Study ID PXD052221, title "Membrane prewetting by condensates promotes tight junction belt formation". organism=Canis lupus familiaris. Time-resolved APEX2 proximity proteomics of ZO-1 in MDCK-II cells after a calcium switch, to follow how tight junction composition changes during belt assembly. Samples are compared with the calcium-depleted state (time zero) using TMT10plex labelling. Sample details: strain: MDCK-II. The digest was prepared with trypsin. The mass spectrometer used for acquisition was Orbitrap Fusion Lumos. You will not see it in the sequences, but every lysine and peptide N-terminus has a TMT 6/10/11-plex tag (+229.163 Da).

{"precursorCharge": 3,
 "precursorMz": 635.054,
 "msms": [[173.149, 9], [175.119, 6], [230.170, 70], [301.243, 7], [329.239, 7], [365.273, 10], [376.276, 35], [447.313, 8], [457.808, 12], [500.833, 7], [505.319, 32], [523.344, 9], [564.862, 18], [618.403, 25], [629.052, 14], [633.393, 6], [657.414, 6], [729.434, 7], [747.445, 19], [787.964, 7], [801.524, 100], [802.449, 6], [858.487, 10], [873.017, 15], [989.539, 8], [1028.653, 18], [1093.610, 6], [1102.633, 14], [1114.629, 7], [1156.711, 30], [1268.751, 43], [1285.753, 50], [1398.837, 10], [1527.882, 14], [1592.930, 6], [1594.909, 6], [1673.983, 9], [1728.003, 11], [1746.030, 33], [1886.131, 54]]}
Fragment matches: 230.170 (cleaved tag), 301.243 (a(1)), 329.239 (b(1)), 376.276 (y(1)), 457.808 (b(4)++), 505.319 (y(2)), 618.403 (y(3)), 629.052 (precursor-H2O+++), 729.434 (y(4)-H2O), 747.445 (y(4)), 787.964 (y(9)++), 801.524 (b(3)), 989.539 (y(6)), 1028.653 (b(5)), 1102.633 (y(7)), 1156.711 (b(6)), 1285.753 (b(7)), 1398.837 (b(8)), 1527.882 (b(9))
ID: VKDLNQEIEK
Estimated confidence: 99%
Explained intensity: 63% | Backbone bonds with an ion: 8 of 9 | Neutral mass: 1902.140 Da | Stretches of unproven order: K2-D3